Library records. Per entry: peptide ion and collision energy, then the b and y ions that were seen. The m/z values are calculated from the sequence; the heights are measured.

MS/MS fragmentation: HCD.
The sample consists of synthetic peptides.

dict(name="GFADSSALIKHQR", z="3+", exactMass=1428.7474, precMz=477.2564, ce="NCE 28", mz_values=[175.119, 205.097, 276.134, 303.178, 341.211, 397.753, 433.272, 440.236, 476.788, 520.304, 568.331, 577.817, 613.336, 628.325, 681.415, 794.500, 865.537, 952.569], intensity_values=[0.02, 0.18, 0.03, 0.03, 0.01, 0.02, 0.03, 0.09, 0.06, 0.20, 0.10, 0.35, 1.00, 0.04, 0.07, 0.05, 0.02, 0.01], ann=["y1", "b2", "b3", "y2", "y5(2+)", "y6(2+)", "y7(2+)", "y3", "y8(2+)", "y9(2+)", "y4", "y10(2+)", "y11(2+)", "b12(2+)", "y5", "y6", "y7", "y8"])

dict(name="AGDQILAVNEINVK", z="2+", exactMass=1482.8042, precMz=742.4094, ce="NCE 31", mz_values=[129.066, 147.113, 244.093, 246.181, 360.224, 372.151, 473.308, 485.235, 598.320, 602.351, 669.357, 716.394, 768.425, 815.462, 886.499, 999.583, 1011.511, 1112.667], intensity_values=[0.03, 0.06, 0.34, 0.03, 0.17, 0.39, 0.10, 0.24, 0.08, 0.06, 0.08, 0.29, 0.02, 0.35, 0.75, 1.00, 0.01, 0.21], ann=["b2", "y1", "b3", "y2", "y3", "b4", "y4", "b5", "b6", "y5", "b7", "y6", "b8", "y7", "y8", "y9", "b10", "y10"])

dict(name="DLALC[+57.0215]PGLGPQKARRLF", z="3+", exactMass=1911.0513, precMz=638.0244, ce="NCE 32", mz_values=[166.086, 229.118, 300.155, 413.239, 536.822, 573.270, 593.364, 621.875, 670.401, 750.417, 806.959, 842.477], intensity_values=[0.05, 0.25, 0.31, 0.05, 0.04, 0.01, 0.02, 0.05, 1.00, 0.58, 0.32, 0.31], ann=["y1", "b2", "b3", "b4", "y9(2+)", "b5", "y10(2+)", "y11(2+)", "y12(2+)", "y13(2+)", "y14(2+)", "y15(2+)"])